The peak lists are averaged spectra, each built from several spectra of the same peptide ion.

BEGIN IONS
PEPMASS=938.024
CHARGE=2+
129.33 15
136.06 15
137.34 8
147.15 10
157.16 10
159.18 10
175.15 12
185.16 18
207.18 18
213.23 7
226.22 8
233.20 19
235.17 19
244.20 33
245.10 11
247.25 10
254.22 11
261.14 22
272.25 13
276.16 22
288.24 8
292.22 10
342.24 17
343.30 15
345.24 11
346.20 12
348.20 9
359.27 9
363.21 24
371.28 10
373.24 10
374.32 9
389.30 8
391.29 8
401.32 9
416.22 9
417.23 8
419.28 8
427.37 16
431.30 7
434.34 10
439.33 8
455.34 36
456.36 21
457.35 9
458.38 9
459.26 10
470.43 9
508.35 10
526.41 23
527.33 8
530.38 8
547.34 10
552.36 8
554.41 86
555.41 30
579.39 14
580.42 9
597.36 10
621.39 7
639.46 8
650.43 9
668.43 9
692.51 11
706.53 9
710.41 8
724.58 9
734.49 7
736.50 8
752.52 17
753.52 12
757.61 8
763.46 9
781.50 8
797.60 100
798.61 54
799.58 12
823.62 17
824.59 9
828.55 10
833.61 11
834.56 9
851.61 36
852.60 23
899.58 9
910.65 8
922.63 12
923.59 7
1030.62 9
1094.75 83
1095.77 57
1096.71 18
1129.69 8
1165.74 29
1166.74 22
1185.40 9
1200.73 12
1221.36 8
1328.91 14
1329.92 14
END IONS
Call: LASFQYAPSIPPFIVPK
How sure: 0.99
Modifications: none | Formula: C93H139N19O22 | Theoretical neutral mass: 1874.0342 Da | Cleavages seen: 11 of 16 | Order taken from the database: L1-A2, P8-S9, P11-F13, V15-P16
Assigned peaks: 147.15 [y1+] | 343.30 [y3+] | 456.36 [y4+] | 797.60 [y7+] | 910.65 [y8+] | 1094.75 [y10+] | 1165.74 [y11+] | 1328.91 [y12+] | 185.16 [b2+] | 272.25 [b3+] | 419.28 [b4+] | 547.34 [b5+] | 710.41 [b6+] | 781.50 [b7+] | 226.22 [y2-H2O+] | 439.33 [y4-NH3+] | 254.22 [b3-H2O+] | 401.32 [b4-H2O+] | 530.38 [b5-NH3+] | 763.46 [b7-H2O+] | 157.16 [a2+] | 391.29 [a4+] | 244.20 [y2+ or a3+] | 136.06 [imm Y] | 798.61 [y7+ 13C] | 1095.77 [y10+ 13C] | 1166.74 [y11+ 13C] | 1329.92 [y12+ 13C]

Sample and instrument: Derived from Zea mays. The spectra were recorded with HCD fragmentation. The fragment scans are low resolution (about ±0.5 m/z).